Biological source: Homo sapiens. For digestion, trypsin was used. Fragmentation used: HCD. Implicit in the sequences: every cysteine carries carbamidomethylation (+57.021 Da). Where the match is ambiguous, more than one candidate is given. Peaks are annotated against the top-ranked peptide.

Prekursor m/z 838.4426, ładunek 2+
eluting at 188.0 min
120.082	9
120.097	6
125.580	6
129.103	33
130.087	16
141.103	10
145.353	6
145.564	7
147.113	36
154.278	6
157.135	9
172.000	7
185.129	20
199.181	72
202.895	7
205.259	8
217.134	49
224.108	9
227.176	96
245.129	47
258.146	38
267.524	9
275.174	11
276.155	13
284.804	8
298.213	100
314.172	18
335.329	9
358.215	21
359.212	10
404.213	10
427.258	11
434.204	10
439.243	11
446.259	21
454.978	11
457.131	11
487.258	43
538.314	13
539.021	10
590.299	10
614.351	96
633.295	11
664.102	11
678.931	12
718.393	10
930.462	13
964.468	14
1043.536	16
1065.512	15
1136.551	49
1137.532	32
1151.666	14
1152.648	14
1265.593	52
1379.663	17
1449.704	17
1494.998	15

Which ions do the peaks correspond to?
y1 (147.113) | y2 (275.174) | y3 (404.213) | y4 (590.299) | y5 (718.393) | y8 (1065.512) | y9 (1136.551) | y10 (1265.593) | y10++ (633.295) | y12 (1449.704) | b2 (227.176) | b3 (298.213) | y1-H2O (129.103) | y1-NH3 (130.087) | y2-NH3 (258.146) | a2 (199.181) | int LA-CO (157.135) | int LA (185.129) | int ALE (314.172) | int LALE (427.258)

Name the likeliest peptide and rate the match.
1. ILALEADMTKWEQK	confident

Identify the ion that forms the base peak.
The ion b3 accounts for m/z 298.213: the first 3 residues (ILA), charge 1+.